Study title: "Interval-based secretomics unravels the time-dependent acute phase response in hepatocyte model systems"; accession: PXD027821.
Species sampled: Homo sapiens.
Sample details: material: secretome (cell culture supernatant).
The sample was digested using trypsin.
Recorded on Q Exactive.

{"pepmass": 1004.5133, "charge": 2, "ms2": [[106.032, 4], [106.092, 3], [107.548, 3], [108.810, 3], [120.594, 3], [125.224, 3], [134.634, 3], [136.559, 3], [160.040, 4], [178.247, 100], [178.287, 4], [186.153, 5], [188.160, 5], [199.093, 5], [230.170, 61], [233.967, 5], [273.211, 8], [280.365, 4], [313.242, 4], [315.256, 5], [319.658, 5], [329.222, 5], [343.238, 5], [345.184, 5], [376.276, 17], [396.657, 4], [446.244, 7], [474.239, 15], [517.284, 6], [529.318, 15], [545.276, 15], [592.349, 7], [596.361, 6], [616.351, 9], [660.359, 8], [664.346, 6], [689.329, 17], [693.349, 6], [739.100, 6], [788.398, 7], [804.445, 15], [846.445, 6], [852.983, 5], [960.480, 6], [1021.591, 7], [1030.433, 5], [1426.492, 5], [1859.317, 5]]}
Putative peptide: [TMT6plex]-LGEMWNNLNDSEK[TMT6plex]
Estimated confidence: strong, 90%
Next best: none in contention
Chemical formula: C81[13C]8H140N20[15N]2O28S
Calculated monoisotopic mass: 2007.0137 Da
Error: -0.8 ppm
Protein: High mobility group protein B3 (HMGB3, O15347)
Measured neutral mass: 2007.012 Da
Order not fixed by the main ion series: L1-E3, N7-D10, S11-E12
Peak labels:
230.170 whole tag
315.256 a1
376.276 y1
529.318 b3
592.349 y3
660.359 b4
846.445 b5
960.480 b6